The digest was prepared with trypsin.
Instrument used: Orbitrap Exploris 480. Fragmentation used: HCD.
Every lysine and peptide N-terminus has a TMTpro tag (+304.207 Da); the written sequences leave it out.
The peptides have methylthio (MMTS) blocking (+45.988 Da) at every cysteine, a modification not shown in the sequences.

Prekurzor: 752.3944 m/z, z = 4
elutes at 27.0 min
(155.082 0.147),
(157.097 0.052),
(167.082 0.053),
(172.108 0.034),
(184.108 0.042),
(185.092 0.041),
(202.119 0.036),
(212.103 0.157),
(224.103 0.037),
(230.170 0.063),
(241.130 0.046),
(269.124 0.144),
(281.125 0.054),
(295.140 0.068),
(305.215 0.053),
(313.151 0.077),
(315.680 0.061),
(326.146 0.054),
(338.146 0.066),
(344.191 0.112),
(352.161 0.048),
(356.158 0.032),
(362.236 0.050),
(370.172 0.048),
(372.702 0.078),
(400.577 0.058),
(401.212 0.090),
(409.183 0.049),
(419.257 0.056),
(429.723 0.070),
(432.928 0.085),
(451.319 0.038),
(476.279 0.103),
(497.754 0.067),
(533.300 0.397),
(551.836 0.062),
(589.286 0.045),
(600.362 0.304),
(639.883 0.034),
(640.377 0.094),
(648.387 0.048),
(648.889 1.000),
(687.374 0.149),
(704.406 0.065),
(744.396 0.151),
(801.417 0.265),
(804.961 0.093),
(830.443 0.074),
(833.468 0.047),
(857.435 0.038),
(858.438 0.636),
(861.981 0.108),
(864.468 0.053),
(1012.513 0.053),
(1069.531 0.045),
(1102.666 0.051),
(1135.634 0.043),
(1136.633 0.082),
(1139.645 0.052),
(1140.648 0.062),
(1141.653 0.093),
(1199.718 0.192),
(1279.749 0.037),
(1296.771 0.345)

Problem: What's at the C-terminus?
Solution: Lysine (K)

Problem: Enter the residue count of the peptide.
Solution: Number of residues: 31.

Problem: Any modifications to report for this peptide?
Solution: None.

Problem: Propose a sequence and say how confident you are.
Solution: GGGGPGGGGPGGGSAGGPSQPPGGGGPGIRK, confident

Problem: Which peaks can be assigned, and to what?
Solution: y11++ (648.889) | b9 (858.438) | b4 (533.300) | y11 (1296.771) | y10++ (600.362) | b8 (801.417) | y10 (1199.718) | GGP internal (212.103) | b7 (744.396) | b6 (687.374) | GP internal (155.082) | GGGP internal (269.124) | y16++ (861.981) | b3 (476.279) | y11-NH3++ (640.377) | y14++ (804.961) | y11+++ (432.928) | PSQ internal (313.151) | a9 (830.443) | PSQ-H2O internal (295.140) | y12-NH3++ (704.406) | y9++ (551.836) | y10+++ (400.577) | b2 (419.257) | PGGGG internal (326.146) | intact tag (305.215) | PS-H2O internal (167.082) | b11 (1012.513) | PS-CO internal (157.097) | y9 (1102.666) | b1 (362.236) | GPSQ internal (370.172) | y15++ (833.468) | b12 (1069.531) | PS internal (185.092) | y1 (451.319) | y11-NH3 (1279.749) | PGGGS internal (356.158)

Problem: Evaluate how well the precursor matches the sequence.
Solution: Calculation gives m/z 752.3992, hence an error of -6.4 ppm.

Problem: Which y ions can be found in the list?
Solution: y1, y9, y10, y11, y14, y15 and y16.

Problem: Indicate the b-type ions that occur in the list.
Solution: b1, b2, b3, b4, b6, b7, b8, b9, b11 and b12.